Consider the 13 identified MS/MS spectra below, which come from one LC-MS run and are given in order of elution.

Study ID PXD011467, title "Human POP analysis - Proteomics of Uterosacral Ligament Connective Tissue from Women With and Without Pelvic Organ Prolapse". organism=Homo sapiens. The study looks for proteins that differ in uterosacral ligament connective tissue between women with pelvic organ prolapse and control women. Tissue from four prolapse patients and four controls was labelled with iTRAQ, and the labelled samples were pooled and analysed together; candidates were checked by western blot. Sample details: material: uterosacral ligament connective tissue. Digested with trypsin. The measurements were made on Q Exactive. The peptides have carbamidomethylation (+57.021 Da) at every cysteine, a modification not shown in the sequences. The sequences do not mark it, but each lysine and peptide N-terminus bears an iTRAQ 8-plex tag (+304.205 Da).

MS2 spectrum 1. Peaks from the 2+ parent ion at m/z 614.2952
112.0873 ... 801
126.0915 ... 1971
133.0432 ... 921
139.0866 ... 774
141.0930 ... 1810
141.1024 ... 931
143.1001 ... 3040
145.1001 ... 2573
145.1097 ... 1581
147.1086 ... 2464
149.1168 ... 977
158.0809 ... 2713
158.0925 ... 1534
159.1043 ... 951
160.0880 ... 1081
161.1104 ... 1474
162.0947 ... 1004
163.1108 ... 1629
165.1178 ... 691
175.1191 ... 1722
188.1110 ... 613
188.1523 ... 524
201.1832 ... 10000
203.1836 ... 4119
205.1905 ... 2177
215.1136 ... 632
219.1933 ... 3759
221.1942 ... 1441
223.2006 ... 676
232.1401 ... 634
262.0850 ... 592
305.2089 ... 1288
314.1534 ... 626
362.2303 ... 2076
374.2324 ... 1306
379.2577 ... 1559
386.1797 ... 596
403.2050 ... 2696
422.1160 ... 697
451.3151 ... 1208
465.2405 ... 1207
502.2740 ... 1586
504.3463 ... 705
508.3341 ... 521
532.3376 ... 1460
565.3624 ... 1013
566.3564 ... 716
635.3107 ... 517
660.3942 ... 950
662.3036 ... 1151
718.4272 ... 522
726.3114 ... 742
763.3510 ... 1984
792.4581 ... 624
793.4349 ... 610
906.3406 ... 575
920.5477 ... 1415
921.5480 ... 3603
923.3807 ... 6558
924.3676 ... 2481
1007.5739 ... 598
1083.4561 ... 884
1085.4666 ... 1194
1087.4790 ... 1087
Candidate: CTCVGNGR - good, 90%
Fragment matches: 112.09 immonium R-NH3; 133.04 immonium C(cam); 158.09 y1-NH3; 175.12 y1; 215.11 y2-NH3; 232.14 y2; 386.18 y4-NH3; 403.21 y4; 465.24 b1; 502.27 y5; 662.30 y6; 763.35 y7

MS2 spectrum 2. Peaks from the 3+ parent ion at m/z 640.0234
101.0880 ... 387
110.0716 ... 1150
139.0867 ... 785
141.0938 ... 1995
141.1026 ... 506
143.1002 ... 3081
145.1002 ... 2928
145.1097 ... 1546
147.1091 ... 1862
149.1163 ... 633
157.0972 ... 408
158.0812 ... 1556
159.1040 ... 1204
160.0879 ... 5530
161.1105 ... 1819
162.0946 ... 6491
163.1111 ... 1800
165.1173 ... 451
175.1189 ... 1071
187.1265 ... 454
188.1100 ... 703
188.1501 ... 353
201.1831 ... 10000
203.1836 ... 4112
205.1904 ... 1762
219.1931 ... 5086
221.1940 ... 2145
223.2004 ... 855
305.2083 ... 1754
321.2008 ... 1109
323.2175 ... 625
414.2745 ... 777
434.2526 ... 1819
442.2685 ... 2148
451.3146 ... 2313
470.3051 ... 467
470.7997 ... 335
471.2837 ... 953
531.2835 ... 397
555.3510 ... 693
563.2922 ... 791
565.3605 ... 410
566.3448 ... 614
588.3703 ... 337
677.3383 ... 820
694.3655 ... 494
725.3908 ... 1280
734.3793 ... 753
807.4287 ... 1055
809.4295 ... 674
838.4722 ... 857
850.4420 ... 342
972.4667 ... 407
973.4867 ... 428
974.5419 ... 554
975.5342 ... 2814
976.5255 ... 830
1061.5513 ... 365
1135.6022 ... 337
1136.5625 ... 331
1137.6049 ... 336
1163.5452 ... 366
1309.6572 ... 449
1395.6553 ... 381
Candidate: EENKGGEDK - good, 90%
Fragment matches: 434.25 b1; 451.31 y1; 563.29 b2; 566.34 y2; 677.34 b3; 734.38 b8++; 809.43 y5

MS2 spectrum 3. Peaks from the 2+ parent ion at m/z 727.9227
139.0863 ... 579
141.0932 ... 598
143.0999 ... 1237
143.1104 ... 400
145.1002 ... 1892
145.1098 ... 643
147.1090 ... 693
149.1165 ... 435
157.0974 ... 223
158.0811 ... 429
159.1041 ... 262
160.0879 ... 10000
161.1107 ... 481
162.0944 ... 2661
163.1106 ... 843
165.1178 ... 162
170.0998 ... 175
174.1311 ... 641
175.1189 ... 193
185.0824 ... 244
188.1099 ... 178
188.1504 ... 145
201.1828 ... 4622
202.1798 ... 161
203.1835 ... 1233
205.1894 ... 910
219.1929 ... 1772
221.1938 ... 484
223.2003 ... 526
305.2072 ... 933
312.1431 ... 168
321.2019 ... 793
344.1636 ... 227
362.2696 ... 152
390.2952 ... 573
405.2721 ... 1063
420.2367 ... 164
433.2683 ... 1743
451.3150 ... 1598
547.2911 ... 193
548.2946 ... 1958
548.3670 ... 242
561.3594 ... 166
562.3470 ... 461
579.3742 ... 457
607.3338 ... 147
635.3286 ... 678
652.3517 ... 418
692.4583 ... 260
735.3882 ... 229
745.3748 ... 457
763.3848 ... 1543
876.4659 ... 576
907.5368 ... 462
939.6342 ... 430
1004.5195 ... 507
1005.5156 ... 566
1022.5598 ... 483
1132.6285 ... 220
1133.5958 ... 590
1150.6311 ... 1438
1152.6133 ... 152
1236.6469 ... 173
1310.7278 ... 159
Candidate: QDSQLQK - firm, 99%
Fragment matches: 405.27 a1; 433.27 b1; 451.32 y1; 548.29 b2; 561.36 y2-H2O; 562.35 y2-NH3; 579.37 y2; 607.33 a3; 635.33 b3; 692.46 y3; 735.39 a4; 745.37 b4-H2O; 763.38 b4; 876.47 b5; 907.54 y5; 1004.52 b6; 1005.52 b6 M+1; 1022.56 y6

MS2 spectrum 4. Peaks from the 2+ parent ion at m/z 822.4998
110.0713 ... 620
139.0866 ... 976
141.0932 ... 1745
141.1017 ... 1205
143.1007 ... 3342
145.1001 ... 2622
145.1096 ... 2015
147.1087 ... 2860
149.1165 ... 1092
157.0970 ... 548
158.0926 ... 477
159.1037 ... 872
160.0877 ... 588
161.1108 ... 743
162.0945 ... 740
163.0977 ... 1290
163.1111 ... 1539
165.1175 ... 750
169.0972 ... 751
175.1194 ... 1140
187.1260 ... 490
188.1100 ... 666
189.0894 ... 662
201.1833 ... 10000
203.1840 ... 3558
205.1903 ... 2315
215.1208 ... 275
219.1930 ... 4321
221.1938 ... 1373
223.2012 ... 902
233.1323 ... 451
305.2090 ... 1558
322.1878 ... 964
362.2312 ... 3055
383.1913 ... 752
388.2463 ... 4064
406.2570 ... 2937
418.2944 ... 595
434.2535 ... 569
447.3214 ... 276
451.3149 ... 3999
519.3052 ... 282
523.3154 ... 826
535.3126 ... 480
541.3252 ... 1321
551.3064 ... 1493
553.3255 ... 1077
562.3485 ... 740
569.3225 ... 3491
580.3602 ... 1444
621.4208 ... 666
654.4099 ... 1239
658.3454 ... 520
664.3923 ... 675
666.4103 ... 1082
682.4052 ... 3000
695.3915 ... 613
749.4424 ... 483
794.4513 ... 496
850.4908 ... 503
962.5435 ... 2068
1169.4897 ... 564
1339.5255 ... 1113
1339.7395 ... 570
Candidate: TFITQQGIK - good, 90%
Fragment matches: 305.21 whole tag; 406.26 b1; 451.31 y1; 535.31 b2-H2O; 553.33 b2; 621.42 y3; 666.41 b3; 749.44 b4-H2O
Probably mixed in: TYLPAVDEK (2+, m/z 822.47): 569.32 b2; 580.36 y2; 682.41 b3; 794.45 y4; 850.49 b5; 962.54 y6

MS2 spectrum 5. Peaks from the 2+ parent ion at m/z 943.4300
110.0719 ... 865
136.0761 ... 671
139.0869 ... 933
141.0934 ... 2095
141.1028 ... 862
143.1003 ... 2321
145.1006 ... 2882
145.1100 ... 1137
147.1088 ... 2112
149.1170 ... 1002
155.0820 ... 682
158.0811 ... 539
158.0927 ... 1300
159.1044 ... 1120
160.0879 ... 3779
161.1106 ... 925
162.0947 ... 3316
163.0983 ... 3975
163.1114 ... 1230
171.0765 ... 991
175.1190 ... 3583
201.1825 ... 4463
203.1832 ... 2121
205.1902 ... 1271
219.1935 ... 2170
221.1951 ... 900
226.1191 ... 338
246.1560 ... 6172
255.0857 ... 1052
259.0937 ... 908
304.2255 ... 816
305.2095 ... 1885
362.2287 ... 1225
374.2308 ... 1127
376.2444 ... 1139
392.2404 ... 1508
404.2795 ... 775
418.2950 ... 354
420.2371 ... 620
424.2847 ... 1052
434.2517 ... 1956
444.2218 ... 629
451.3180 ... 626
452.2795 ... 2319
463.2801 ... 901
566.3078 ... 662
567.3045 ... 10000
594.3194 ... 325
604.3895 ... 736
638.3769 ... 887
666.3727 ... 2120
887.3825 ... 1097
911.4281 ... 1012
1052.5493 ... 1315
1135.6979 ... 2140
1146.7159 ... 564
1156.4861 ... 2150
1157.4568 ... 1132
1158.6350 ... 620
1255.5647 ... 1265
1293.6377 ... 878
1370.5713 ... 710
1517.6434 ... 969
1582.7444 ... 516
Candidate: FDVPGDENAEM(ox)DAR - good, 90%
Fragment matches: 158.09 y1-NH3; 175.12 y1; 246.16 y2; 305.21 whole tag; 424.28 a1; 444.22 y4-CH4SO; 452.28 b1; 567.30 b2; 638.38 a3; 666.37 b3; 887.38 y8-CH4SO; 911.43 p-CH4SO++; 1156.49 y11-CH4SO; 1370.57 y13-CH4SO

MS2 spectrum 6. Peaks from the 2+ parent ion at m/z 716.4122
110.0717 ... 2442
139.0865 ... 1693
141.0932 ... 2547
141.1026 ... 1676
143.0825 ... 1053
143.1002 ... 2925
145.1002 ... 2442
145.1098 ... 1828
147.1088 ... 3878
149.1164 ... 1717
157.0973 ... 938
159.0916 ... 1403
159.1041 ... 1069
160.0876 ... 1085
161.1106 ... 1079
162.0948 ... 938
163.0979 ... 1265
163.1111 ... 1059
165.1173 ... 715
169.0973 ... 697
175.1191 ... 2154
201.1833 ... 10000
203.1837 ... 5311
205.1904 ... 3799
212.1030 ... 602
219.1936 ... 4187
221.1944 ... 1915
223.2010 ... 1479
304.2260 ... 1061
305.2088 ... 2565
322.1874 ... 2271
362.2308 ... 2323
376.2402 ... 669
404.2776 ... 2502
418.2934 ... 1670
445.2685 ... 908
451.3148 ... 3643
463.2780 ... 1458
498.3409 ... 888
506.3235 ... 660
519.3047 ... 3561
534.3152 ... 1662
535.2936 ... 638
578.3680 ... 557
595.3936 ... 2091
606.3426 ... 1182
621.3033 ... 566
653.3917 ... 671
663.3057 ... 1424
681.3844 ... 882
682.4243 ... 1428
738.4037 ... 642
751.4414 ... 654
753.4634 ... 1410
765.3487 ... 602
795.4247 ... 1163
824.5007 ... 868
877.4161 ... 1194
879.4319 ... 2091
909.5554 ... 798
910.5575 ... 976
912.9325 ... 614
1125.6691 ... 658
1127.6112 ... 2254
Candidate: GTAFGGWK - good, 90%
Fragment matches: 159.09 immonium W; 305.21 whole tag; 362.23 b1; 445.27 b2-H2O; 451.31 y1; 463.28 b2; 506.32 a3; 534.32 b3; 653.39 a4; 681.38 b4; 738.40 b5; 751.44 y4; 795.42 b6

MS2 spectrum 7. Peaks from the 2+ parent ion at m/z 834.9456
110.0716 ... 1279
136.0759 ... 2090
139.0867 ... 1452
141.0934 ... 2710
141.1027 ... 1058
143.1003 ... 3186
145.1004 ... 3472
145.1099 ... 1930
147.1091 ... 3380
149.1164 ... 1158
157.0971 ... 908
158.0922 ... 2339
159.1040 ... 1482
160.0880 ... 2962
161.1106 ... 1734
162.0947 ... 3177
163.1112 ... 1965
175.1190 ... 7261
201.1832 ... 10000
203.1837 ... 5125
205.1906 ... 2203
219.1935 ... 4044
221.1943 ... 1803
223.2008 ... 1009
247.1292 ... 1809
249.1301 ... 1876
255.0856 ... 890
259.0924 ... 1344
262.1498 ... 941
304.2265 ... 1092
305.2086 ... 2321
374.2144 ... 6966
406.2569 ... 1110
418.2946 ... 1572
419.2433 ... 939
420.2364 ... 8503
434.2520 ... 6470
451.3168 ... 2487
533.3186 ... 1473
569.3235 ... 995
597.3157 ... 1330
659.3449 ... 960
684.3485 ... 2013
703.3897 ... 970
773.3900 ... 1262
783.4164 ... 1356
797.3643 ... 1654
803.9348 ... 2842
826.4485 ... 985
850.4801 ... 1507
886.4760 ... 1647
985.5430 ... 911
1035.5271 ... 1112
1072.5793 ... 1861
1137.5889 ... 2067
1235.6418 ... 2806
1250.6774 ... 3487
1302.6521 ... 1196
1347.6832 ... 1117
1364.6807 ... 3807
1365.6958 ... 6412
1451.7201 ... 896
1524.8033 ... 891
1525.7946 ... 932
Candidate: EYSVLNAVDQAR - firm, 99%
Fragment matches: 136.08 immonium Y; 158.09 y1-NH3; 175.12 y1; 374.21 y3; 406.26 a1; 434.25 b1; 569.32 a2; 597.32 b2; 659.34 y6; 684.35 b3; 773.39 y7; 783.42 b4; 826.45 p-NH3++; 886.48 y8; 985.54 y9; 1072.58 y10; 1235.64 y11
Probably mixed in: DLGTESQIFISR (2+, m/z 835.45): 262.15 y2; 850.48 y7; 1035.53 b7; 1137.59 y10; 1250.68 y11

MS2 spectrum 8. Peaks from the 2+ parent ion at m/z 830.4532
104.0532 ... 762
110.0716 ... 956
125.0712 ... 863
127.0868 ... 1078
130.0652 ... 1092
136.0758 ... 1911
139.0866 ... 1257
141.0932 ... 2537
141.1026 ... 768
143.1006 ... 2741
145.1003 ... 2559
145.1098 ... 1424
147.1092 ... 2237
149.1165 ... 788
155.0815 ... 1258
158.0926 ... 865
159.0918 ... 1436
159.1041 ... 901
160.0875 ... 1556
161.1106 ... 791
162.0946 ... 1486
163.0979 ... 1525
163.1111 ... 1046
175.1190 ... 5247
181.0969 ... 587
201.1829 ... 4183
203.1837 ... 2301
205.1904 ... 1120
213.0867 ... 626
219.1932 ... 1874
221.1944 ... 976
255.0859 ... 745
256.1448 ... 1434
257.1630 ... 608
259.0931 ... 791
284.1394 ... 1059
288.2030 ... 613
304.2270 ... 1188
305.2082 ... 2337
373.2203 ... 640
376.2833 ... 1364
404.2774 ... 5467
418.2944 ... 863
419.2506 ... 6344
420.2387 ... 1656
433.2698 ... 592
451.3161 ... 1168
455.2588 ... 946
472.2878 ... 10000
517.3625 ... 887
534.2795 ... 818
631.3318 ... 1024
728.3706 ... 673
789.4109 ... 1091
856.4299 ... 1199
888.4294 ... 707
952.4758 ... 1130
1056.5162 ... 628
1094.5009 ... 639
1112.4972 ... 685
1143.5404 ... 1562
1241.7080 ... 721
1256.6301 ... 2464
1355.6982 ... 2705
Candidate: VLSAEQGSYFVR - firm, 99%
Fragment matches: 136.08 immonium Y; 158.09 y1-NH3; 175.12 y1; 257.16 y2-NH3; 376.28 a1; 404.28 b1; 517.36 b2; 728.37 y6; 856.43 y7; 1056.52 y9; 1143.54 y10; 1256.63 y11

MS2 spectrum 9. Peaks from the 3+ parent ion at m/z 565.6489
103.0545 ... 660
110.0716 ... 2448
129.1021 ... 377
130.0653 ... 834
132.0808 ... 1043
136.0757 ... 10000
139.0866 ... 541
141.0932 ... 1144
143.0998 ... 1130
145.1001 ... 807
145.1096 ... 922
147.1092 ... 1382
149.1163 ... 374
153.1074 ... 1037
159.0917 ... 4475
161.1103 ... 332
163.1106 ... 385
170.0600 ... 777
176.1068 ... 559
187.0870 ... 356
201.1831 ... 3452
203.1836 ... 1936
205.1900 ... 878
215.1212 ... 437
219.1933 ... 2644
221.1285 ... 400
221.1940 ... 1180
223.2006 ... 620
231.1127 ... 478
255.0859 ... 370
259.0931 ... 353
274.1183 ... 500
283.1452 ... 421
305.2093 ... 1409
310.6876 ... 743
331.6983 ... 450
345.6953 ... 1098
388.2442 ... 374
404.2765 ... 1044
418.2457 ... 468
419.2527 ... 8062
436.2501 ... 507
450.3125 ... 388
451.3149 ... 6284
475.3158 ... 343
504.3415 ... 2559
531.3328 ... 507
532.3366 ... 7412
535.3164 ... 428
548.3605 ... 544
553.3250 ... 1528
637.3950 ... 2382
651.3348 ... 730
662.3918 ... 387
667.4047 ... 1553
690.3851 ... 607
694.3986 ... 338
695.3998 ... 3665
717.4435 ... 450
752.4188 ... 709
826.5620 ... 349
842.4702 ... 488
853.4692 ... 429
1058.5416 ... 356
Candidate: NLYFTDWK - firm, 99%
Fragment matches: 136.08 immonium Y; 159.09 immonium W; 305.21 whole tag; 310.69 y2-NH3++; 419.25 b1; 451.31 y1; 504.34 a2; 532.34 b2; 637.40 y2; 667.40 a3; 695.40 b3; 752.42 y3; 842.47 b4; 853.47 y4; 1058.54 b6

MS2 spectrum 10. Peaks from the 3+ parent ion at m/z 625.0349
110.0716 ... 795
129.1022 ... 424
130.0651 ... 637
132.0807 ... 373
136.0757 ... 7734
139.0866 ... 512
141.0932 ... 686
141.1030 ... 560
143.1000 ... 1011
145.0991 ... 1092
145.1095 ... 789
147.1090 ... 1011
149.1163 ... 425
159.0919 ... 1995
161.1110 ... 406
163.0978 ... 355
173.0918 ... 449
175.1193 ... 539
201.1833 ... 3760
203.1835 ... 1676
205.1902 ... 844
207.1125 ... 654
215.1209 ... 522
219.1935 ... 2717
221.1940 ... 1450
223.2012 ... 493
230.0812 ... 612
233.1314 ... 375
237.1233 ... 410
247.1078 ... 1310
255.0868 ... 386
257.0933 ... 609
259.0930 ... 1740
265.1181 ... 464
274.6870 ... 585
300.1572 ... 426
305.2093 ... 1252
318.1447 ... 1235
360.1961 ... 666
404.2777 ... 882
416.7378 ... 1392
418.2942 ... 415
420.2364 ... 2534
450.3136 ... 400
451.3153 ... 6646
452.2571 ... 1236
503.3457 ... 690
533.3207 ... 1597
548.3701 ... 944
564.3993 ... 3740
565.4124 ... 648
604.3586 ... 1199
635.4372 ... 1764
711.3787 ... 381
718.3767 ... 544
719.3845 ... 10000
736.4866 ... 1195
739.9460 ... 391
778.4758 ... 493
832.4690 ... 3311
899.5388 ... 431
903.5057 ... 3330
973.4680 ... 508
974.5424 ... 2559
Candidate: DLADLAAYTALK - firm, 99%
Fragment matches: 136.08 immonium Y; 173.09 int. TA; 237.12 int. YT-CO; 247.11 int. YT-H2O; 265.12 int. YT; 305.21 whole tag; 420.24 b1; 451.32 y1; 533.32 b2; 564.40 y2; 604.36 b3; 635.44 y3; 719.38 b4; 736.49 y4; 832.47 b5; 899.54 y5; 903.51 b6; 974.54 b7

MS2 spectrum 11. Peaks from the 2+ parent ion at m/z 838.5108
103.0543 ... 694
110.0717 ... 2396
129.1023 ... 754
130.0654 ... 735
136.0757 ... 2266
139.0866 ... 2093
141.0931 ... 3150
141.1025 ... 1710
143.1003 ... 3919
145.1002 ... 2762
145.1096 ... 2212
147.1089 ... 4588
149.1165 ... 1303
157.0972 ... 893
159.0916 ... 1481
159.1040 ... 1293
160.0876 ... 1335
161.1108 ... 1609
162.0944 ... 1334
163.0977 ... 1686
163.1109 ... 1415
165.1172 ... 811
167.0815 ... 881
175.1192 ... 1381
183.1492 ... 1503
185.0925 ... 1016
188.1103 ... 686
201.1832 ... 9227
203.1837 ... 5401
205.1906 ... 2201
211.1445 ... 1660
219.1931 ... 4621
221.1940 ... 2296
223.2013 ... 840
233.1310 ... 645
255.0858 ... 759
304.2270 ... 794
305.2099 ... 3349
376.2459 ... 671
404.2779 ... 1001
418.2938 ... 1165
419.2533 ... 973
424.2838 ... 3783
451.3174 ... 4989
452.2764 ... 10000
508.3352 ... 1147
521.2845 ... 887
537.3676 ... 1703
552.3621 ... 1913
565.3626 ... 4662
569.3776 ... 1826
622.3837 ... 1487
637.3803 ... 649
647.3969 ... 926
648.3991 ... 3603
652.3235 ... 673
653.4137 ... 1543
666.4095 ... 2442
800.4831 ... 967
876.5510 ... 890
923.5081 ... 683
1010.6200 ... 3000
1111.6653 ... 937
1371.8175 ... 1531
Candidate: FLTPLFTTK - firm, 99%
Fragment matches: 305.21 whole tag; 424.28 a1; 451.32 y1; 452.28 b1; 537.37 a2; 552.36 y2; 565.36 b2; 648.40 b3-H2O; 653.41 y3; 666.41 b3; 800.48 y4; 876.55 b5; 1010.62 y6; 1111.67 y7

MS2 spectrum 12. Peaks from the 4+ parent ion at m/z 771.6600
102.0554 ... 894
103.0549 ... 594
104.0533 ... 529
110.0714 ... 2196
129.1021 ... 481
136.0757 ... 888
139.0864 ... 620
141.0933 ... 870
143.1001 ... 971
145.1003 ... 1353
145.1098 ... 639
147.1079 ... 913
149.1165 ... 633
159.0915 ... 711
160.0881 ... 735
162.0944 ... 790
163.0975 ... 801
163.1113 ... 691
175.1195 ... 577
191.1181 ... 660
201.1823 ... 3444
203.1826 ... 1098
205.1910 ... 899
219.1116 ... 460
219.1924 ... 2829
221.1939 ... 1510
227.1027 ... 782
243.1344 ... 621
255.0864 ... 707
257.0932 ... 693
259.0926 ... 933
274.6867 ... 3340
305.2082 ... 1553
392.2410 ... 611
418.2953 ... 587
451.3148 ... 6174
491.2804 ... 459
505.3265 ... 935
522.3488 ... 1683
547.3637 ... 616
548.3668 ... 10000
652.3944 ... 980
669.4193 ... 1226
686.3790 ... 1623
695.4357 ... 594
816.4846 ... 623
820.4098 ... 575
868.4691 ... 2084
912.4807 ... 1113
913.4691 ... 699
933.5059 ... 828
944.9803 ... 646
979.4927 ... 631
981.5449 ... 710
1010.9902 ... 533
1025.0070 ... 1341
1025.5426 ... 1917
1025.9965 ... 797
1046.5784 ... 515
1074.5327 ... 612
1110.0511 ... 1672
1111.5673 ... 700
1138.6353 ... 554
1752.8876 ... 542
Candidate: SLFTDLEAENDVLHCVAFAVPK - firm, 99%
Fragment matches: 102.06 immonium E; 110.07 immonium H; 191.12 int. AF-CO; 219.11 int. AF; 243.13 int. LE; 274.69 y2++; 392.24 b1; 451.31 y1; 505.33 b2; 548.37 y2; 652.39 b3; 868.47 b5; 944.98 b14++; 981.54 b6; 1025.01 b15++; 1074.53 b16++; 1110.05 b17++

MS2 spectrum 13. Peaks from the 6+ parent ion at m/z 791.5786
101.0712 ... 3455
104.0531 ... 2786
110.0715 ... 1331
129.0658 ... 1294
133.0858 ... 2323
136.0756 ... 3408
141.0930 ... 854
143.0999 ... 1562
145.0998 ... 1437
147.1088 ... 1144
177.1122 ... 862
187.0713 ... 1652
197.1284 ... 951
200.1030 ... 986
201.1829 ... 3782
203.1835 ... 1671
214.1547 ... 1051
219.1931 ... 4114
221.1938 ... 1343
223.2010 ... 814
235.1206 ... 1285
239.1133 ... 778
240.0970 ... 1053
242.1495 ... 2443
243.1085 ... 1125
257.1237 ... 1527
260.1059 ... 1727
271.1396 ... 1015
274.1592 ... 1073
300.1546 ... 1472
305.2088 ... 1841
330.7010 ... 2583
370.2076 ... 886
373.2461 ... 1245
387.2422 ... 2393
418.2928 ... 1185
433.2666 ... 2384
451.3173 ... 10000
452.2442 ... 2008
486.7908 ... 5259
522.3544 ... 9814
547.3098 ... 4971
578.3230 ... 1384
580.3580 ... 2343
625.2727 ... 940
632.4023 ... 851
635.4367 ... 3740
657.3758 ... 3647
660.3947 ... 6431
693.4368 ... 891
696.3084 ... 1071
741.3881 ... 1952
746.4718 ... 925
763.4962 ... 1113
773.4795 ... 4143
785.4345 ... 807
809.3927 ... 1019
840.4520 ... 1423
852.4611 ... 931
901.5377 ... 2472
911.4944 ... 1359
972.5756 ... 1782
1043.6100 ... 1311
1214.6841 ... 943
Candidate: QNLLQAAGNVGQASGELLQQIGESDTDPHFQDALMQLAK - good, 90%
Fragment matches: 101.07 immonium Q; 104.05 immonium M; 110.07 immonium H; 129.07 int. AG; 187.07 int. GE; 200.10 int. QA; 214.15 int. LQ-CO; 242.15 int. LQ; 243.11 int. AGN; 257.12 int. QQ; 260.11 int. MQ; 271.14 int. QAA; 300.15 int. GEL; 305.21 whole tag; 370.21 int. LQQ; 433.27 b1; 451.32 y1; 522.35 y2; 547.31 b2; 625.27 int. PHFQD; 632.40 a3; 635.44 y3; 660.39 b3; 696.31 int. PHFQDA; 746.47 y4-NH3; 763.50 y4; 773.48 b4; 901.54 b5; 972.58 b6; 1043.61 b7; 1214.68 b9